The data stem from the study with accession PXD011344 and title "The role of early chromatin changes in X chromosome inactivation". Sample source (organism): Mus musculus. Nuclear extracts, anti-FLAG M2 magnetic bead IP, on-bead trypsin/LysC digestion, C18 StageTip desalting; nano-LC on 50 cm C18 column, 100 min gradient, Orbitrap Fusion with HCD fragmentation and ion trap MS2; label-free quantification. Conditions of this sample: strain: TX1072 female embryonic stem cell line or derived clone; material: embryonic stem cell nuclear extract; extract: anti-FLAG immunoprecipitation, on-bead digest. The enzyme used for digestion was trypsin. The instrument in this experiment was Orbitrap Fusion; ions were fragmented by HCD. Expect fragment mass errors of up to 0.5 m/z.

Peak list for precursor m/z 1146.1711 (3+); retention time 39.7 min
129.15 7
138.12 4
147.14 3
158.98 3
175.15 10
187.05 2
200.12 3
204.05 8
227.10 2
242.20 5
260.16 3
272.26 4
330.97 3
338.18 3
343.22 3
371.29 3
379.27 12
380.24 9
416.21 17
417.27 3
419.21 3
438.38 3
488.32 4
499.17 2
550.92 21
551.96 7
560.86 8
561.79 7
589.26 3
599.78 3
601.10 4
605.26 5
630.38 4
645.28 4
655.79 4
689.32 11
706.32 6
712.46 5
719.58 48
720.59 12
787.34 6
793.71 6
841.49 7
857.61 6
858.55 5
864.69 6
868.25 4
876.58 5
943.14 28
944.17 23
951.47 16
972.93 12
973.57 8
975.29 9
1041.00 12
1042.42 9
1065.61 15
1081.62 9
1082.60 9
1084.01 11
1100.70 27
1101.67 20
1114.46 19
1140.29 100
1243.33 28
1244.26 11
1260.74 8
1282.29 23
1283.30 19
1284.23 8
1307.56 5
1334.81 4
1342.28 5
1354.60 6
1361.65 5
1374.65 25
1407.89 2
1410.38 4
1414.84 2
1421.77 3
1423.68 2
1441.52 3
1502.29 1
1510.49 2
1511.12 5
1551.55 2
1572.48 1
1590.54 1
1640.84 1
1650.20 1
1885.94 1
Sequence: RGSDASDFDLLETQSACSDTSESSAAGGQGSSRR via the M+1 peak [80%]
Measured neutral mass: 3435.491 Da (M+1 peak)
Fragment ions: 129.15 -> a1 | 175.15 -> y1 | 416.21 -> b4 | 417.27 -> b4 M+1 | 438.38 -> y9^2+ | 488.32 -> y4-NH3 | 560.86 -> y12^2+ | 589.26 -> b11^2+ | 689.32 -> b7 | 719.58 -> y15^2+ | 787.34 -> y8-NH3 | 857.61 -> y9-H2O | 951.47 -> b9 | 1065.61 -> y22^2+ | 1140.29 -> precursor-H2O^3+ | 1243.33 -> y25^2+ | 1307.56 -> b26-H2O^2+